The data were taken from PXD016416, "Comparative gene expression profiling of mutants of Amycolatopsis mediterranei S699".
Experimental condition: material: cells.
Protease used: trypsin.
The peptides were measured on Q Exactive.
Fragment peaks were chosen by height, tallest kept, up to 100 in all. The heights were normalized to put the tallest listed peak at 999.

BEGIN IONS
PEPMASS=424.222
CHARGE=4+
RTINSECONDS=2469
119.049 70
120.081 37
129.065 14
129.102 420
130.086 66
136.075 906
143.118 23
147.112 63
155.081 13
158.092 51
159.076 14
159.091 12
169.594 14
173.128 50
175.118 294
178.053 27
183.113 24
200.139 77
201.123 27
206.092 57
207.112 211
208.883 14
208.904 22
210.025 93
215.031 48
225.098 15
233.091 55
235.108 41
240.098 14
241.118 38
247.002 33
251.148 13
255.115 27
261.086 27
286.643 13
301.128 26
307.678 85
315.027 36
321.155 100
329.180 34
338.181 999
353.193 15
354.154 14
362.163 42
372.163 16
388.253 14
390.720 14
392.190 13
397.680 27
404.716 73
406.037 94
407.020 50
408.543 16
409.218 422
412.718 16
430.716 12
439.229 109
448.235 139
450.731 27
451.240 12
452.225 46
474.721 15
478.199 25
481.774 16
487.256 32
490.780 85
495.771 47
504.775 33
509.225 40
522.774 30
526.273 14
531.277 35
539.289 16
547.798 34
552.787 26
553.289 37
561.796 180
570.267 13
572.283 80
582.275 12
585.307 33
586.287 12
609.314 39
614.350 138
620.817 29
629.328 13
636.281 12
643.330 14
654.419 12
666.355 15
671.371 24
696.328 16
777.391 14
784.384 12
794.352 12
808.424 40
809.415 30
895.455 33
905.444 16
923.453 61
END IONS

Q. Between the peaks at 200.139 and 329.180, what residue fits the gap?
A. Subtraction gives 129.041, which matches the residue mass of glutamate (E) (129.043).

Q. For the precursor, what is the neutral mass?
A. 1692.859 Da, from (m/z − 1.00728) × 4.

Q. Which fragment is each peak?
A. 175.118 -> y1, 338.181 -> y2, 169.594 -> y2 2+, 409.218 -> y3, 572.283 -> y4, 286.643 -> y4 2+, 200.139 -> b2, 329.180 -> b3, 671.371 -> b6, 808.424 -> b7, 404.716 -> b7 2+, 895.455 -> b8, 448.235 -> b8 2+, 504.775 -> b9 2+, 561.796 -> b10 2+, 643.330 -> b11 2+, 158.092 -> y1-NH3, 321.155 -> y2-NH3, 392.190 -> y3-NH3, 183.113 -> b2-NH3, 439.229 -> b4-H2O, 495.771 -> b9-H2O 2+, 552.787 -> b10-H2O 2+, 553.289 -> b10-NH3 2+, 173.128 -> int SL-CO, 201.123 -> int SL, 207.112 -> int YA-CO, 225.098 -> int HS, 235.108 -> int YA, 251.148 -> int LH, 452.225 -> int HSLN, 136.075 -> immonium Y

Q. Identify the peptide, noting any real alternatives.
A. AKEQTLHSLNYAYR
Match confidence: very strong
Runners-up: n/a

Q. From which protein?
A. Large ribosomal subunit protein bL20 (rplT, A0A9R0UBF7), residues 35 to 48.

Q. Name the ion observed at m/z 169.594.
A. The identity of the m/z 169.594 peak is y2 2+: the last 2 residues (YR), charge 2+.

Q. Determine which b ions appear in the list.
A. b2, b3, b6, b7, b8, b9, b10 and b11.